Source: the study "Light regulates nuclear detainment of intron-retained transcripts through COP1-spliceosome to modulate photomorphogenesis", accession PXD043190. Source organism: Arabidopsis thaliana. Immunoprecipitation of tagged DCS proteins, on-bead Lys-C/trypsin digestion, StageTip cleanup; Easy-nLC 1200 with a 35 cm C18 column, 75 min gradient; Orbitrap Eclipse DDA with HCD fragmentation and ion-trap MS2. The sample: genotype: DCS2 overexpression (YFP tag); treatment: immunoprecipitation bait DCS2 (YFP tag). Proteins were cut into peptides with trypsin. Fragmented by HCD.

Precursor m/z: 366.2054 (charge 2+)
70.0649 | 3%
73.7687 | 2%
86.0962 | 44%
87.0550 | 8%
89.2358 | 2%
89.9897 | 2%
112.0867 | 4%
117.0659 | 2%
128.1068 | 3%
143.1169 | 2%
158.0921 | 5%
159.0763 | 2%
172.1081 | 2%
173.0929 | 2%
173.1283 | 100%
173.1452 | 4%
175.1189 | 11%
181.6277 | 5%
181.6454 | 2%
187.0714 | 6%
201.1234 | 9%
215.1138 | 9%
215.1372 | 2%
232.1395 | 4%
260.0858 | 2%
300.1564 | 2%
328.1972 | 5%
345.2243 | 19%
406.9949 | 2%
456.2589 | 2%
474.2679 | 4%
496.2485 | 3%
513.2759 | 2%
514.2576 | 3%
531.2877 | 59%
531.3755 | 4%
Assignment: SLGEIGR
Certainty: firm
Theoretical neutral mass: 730.3974 Da | Matched intensity: 85% | Observed mass: 730.396 Da | Residues the ladder does not order: S1-L2
Fragment ions:
y1 175.1189
y2 232.1395
y3 345.2243
y4 474.2679
y5 531.2877
b2 201.1234
y1-NH3 158.0921
y2-NH3 215.1138
y3-NH3 328.1972
y4-H2O 456.2589
y5-H2O 513.2759
y5-NH3 514.2576
a2 173.1283
int. GE-CO 159.0763
int. GE 187.0714
int. LGE 300.1564
imm L/I 86.0962
imm R-NH3 112.0867